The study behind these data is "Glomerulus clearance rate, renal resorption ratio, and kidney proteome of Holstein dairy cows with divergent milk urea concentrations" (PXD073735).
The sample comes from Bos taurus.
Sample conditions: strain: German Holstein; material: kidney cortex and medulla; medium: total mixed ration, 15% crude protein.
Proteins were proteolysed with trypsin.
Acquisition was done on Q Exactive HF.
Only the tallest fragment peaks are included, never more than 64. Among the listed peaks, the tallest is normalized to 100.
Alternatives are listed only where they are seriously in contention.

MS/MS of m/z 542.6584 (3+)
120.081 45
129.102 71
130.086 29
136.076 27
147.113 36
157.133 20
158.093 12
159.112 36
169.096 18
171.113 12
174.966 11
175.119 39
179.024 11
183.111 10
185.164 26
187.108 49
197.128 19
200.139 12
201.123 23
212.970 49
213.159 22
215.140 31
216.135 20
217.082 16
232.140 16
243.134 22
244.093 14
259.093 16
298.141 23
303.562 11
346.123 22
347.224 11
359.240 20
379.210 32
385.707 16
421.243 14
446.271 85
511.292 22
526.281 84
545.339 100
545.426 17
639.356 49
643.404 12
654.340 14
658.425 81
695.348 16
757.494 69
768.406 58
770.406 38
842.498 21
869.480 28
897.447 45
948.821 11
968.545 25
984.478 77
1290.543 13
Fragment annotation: y1-NH3 at 158.093, y1 at 175.119, b2 at 216.135, y3 at 359.240, b7++ at 385.707, y4 at 446.271, y5 at 545.339, y6 at 658.425, y7 at 757.494, b7 at 770.406, b8 at 869.480, b9 at 968.545
ID: SKPTLNEVVIVSAIR
Confidence: almost certain
Modifications: none | Molecular formula: C72H128N20O22 | Calculated mass: 1624.9512 Da | Error: +1.3 ppm | Bonds covered: 8 of 14 | Residues the ladder does not order: S1-K2, P3-E7, A13-I14